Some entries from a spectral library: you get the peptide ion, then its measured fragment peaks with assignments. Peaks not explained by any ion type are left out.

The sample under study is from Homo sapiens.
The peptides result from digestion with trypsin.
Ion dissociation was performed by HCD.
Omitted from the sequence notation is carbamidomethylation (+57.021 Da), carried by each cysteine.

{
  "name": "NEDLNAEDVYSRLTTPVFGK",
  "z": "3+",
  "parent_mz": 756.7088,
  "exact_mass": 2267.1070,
  "masses": [102.055, 120.081, 129.102, 130.086, 136.076, 147.113, 169.133, 186.087, 197.128, 201.124, 204.134, 216.098, 226.082, 227.066, 228.134, 229.119, 244.092, 245.075, 333.191, 341.109, 342.092, 351.202, 359.119, 472.206, 547.322, 553.318, 634.851, 648.368, 684.385, 741.899, 742.404, 749.416, 806.421, 806.922, 841.939, 890.451, 898.961, 946.982, 955.503, 1004.509, 1013.018],
  "heights": [17, 92, 28, 17, 12, 39, 10, 8, 9, 11, 37, 68, 43, 14, 7, 7, 100, 9, 42, 9, 13, 56, 79, 11, 54, 8, 19, 14, 25, 28, 28, 7, 46, 54, 64, 16, 78, 8, 44, 11, 82],
  "ann": ["immonium E", "immonium F", "y1-H2O", "y1-NH3", "immonium Y", "y1", "PV-CO internal", "NA internal", "PV internal", "DL-CO internal", "y2", "a2", "b2-H2O", "b2-NH3", "LN internal", "DL internal", "b2", "ED internal", "y3-H2O", "b3-H2O", "b3-NH3", "y3", "b3", "b4", "y5", "y10^2", "y11^2", "y6", "y12^2", "y13^2", "y13^2+i", "y7", "y14^2", "y14^2+i", "y15^2", "y16-NH3^2", "y16^2", "y17-NH3^2", "y17^2", "y18-NH3^2", "y18^2"]
}
How sure: very high

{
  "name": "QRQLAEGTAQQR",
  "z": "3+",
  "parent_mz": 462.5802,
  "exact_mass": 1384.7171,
  "masses": [101.072, 102.056, 131.082, 141.066, 145.097, 155.082, 158.093, 159.077, 173.092, 175.120, 201.087, 207.117, 263.660, 268.142, 285.166, 286.152, 299.178, 303.178, 321.670, 385.232, 396.200, 413.226, 431.237, 485.249, 498.315, 502.274, 509.283, 526.310, 569.353, 580.322, 597.348, 603.323, 642.332, 660.343, 698.395, 726.392, 771.376, 783.412, 789.386, 860.421],
  "heights": [14, 29, 11, 6, 10, 17, 12, 10, 11, 35, 9, 14, 14, 13, 12, 13, 7, 24, 13, 8, 23, 82, 51, 11, 25, 78, 24, 66, 18, 18, 57, 31, 19, 100, 13, 21, 45, 14, 64, 11],
  "ann": ["a1", "immonium E", "GT-CO internal", "GT-H2O internal", "TA-CO internal", "TA-H2O internal", "y1-NH3", "GT internal", "TA internal", "y1", "AE internal", "b3^2", "b4^2", "b2-NH3", "b2", "y2-NH3", "b5^2", "y2", "y6-H2O^2", "a3", "b3-NH3", "b3", "y3", "y4-NH3", "a4", "y4", "b4-NH3", "b4", "a5", "b5-NH3", "b5", "y5", "y6-H2O", "y6", "a6", "b6", "y7-H2O", "b7", "y7", "y8"]
}
How sure: very high

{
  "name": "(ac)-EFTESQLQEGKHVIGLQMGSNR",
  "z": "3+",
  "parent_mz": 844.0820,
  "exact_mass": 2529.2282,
  "masses": [102.055, 110.070, 120.080, 144.065, 216.097, 291.134, 301.119, 319.129, 402.165, 420.179, 433.218, 531.216, 564.258, 698.891, 818.424, 862.416, 863.440, 883.969, 948.010, 975.505, 991.514, 1056.036, 1106.559, 1211.641],
  "heights": [15, 5, 12, 40, 12, 100, 17, 43, 25, 23, 7, 12, 13, 15, 7, 54, 16, 43, 24, 48, 98, 43, 96, 25],
  "ann": ["immonium E", "immonium H", "immonium F", "a1", "SQ internal", "a2", "b2-H2O", "b2", "b3-H2O", "b3", "y4", "b4-H2O", "y5", "y13^2", "y15-H2O^2", "y8", "b15^2", "y16^2", "y17^2", "y9", "y18^2", "y19^2", "y20^2", "y11"]
}
How sure: very high

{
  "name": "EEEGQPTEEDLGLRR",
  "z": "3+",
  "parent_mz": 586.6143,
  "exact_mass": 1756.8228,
  "masses": [169.060, 171.113, 175.119, 186.087, 187.071, 199.107, 231.097, 241.081, 259.092, 297.119, 307.708, 315.129, 365.221, 370.124, 427.145, 429.742, 444.172, 484.299, 494.263, 535.785, 544.788, 555.209, 572.219, 584.309, 584.806, 593.314, 614.409, 648.338, 648.829, 657.343, 657.845, 677.341, 685.853, 686.355, 741.369, 741.870, 750.374, 750.876, 814.903, 815.398, 841.453, 970.493, 1168.594],
  "heights": [4, 1, 5, 7, 4, 1, 7, 19, 4, 8, 6, 4, 2, 7, 5, 4, 5, 1, 3, 1, 5, 1, 6, 7, 9, 100, 9, 1, 5, 1, 2, 3, 19, 20, 5, 6, 16, 17, 1, 2, 1, 1, 1],
  "ann": ["EG-H2O internal", "LG internal", "y1", "GQ internal", "EG internal", "PT internal", "a2", "b2-H2O", "b2", "EGQ-H2O internal", "y5^2", "EGQ internal", "y6^2", "b3-H2O", "b4-H2O", "y7^2", "EEGQ internal", "y4-NH3", "y8^2", "y9-H2O^2", "y9^2", "b5-H2O", "PTEED internal", "y10-H2O^2", "y10-NH3^2", "y10^2", "y5", "y11-H2O^2", "y11-NH3^2", "y11^2", "y11^2+i", "y12-NH3^2", "y12^2", "y12^2+i", "y13-H2O^2", "y13-H2O^2+i", "y13^2", "y13^2+i", "y14^2", "y14^2+i", "y7-NH3", "y8-NH3", "y10-NH3"]
}
How sure: very high